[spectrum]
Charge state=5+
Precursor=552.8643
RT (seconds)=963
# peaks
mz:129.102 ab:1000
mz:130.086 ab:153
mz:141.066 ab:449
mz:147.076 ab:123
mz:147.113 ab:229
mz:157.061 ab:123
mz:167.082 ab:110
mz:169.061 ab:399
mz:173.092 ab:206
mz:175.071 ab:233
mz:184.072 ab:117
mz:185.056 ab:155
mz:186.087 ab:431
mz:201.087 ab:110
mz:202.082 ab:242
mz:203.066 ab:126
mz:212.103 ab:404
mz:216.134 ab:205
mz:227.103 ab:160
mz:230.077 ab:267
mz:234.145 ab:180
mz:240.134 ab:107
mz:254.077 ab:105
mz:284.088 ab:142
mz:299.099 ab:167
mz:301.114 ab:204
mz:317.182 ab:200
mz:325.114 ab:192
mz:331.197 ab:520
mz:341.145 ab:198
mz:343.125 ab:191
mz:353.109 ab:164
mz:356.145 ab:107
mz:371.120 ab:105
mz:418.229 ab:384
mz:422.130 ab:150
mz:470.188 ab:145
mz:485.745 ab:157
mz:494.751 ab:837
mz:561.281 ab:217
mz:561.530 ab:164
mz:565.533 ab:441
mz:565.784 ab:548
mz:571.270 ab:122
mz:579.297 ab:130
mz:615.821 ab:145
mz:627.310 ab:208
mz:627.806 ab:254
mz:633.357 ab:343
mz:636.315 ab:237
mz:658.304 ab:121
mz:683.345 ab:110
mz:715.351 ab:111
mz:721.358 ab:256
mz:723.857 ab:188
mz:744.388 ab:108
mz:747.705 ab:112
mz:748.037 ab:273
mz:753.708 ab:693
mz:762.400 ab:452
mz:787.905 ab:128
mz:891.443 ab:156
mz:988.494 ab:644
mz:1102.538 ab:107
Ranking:
1. ANDSNPNEESKKTDKNPEESKSPSK: 0.99
Modifications: none
Formula: C111H182N34O48
Theoretical neutral mass: 2759.2846 Da
Share of listed intensity explained: 69%
Cleavages seen: 17 of 24
Organism: Homo sapiens
Precursor neutral mass: 2759.285 Da
Order not shown by the fragments: A1-N2, S4-N5, E8-K11, T13-D14, S20-K21
Fragment ions: 129.102: y1-H2O, 494.751: y9++, 753.708: y20+++, 988.494: y9, 331.197: y3, 762.400: y7, 186.087: b2, 212.103: NP internal, 169.061: b2-NH3, 418.229: y4, 633.357: y6, 230.077: ND internal, 721.358: y19+++, 202.082: SN internal, 175.071: DS-CO internal, 147.113: y1, 216.134: y2-H2O, 301.114: b3, 317.182: y6++, 341.145: PNE internal, 723.857: y13++, 234.145: y2, 227.103: PE internal, 485.745: y9-H2O++, 891.443: y8, 185.056: DS-H2O internal, 130.086: y1-NH3, 470.188: PNEE internal, 615.821: y11++, 284.088: b3-NH3, 787.905: y14++, 203.066: DS internal, 571.270: PEESK internal, 658.304: PEESKS internal, 184.072: SN-H2O internal, 683.345: y18+++, 744.388: y7-H2O, 356.145: PEE internal, 1102.538: y10, 371.120: b4-NH3

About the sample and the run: Organism: Homo sapiens. Recorded for this sample: clinical group: histologically normal; time: fetal; material: liver; extract: basic reversed-phase peptide fractionation; method: basic reversed-phase fractionation, LTQ Orbitrap Elite; fraction: 23. Protease used: trypsin. Precursor fragmentation: HCD.